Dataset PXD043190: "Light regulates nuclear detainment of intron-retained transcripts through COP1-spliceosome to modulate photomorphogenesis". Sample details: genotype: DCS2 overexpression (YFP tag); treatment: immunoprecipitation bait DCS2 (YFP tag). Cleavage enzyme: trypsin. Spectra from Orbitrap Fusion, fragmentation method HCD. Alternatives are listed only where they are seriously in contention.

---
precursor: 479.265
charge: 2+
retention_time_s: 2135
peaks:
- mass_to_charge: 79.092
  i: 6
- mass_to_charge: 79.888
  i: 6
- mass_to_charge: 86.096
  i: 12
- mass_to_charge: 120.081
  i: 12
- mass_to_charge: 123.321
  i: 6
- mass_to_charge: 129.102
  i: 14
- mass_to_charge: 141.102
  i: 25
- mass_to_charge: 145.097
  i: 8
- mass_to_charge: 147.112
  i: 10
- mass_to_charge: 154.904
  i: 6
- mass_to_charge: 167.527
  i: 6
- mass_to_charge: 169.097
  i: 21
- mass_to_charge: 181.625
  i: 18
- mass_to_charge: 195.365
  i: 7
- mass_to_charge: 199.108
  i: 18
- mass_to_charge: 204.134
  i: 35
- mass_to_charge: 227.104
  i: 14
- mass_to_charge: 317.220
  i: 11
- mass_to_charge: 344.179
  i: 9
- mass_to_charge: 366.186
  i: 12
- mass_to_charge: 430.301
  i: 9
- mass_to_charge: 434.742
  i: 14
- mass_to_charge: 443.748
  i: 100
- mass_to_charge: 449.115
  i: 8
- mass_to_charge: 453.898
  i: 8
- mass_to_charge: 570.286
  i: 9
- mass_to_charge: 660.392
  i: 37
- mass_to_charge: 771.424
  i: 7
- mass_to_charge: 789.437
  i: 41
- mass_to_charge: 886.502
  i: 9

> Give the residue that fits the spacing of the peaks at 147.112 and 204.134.
The peaks are 57.022 apart, matching glycine (G) with residue mass 57.021.

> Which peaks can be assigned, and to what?
86.10 is immonium L/I, 129.10 is y1-H2O, 141.10 is a2, 147.11 is y1, 169.10 is b2, 199.11 is internal-PE-CO, 204.13 is y2, 227.10 is internal-PE, 317.22 is y3, 344.18 is internal-TEL, 430.30 is y4, 434.74 is y8-H2O^2+, 443.75 is y8^2+, 660.39 is y6, 771.42 is y7-H2O, 789.44 is y7

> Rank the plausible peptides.
1) APETELIGK	confident

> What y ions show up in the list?
y1, y2, y3, y4, y6, y7 and y8.